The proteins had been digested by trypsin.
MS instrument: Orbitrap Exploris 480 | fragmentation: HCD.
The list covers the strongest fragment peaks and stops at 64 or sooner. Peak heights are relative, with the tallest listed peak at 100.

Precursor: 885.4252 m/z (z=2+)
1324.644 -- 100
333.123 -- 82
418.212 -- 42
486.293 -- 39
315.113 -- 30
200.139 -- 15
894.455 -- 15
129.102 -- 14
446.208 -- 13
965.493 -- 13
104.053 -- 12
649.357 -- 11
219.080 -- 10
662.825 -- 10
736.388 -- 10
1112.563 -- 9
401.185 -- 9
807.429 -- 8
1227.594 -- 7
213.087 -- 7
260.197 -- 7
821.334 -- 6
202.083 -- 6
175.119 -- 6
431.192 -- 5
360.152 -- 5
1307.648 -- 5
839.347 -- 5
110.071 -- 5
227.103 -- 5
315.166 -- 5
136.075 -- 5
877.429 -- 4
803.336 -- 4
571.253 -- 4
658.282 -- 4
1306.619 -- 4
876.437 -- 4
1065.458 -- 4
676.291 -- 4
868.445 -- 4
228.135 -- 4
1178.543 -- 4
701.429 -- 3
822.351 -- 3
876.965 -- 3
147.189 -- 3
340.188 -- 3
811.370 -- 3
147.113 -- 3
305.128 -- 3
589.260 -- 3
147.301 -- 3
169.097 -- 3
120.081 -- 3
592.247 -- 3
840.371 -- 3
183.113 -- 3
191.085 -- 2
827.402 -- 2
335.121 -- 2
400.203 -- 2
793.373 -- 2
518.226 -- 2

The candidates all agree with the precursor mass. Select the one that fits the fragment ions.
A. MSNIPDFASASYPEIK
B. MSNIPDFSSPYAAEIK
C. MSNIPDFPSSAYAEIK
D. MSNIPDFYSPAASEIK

A = MSNIPDFASASYPEIK. Count of matched b and y ions: 16 for A, 11 for B, 12 for C and 11 for D.

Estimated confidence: 99%
Matched peaks: y12 1324.644, b3 333.123, a4 418.212, y4 486.293, b3-H2O 315.113, internal-NI-CO 200.139, y8 894.455, y1-H2O 129.102, b4 446.208, y9 965.493, imm M 104.053, y5 649.357, b2 219.080, y12²⁺ 662.825, y6 736.388, y10 1112.563, y7 807.429, y11 1227.594, internal-PD 213.087, y2 260.197, internal-SN 202.083, internal-PDFA 431.192, internal-PE 227.103, internal-SNI 315.166, imm Y 136.075, y8-NH3 877.429, b6 658.282, internal-NI 228.135, internal-PEI 340.188, y1 147.113, a3 305.128, internal-PDFASA 589.260, imm F 120.081, a2 191.085, internal-PDFAS 518.226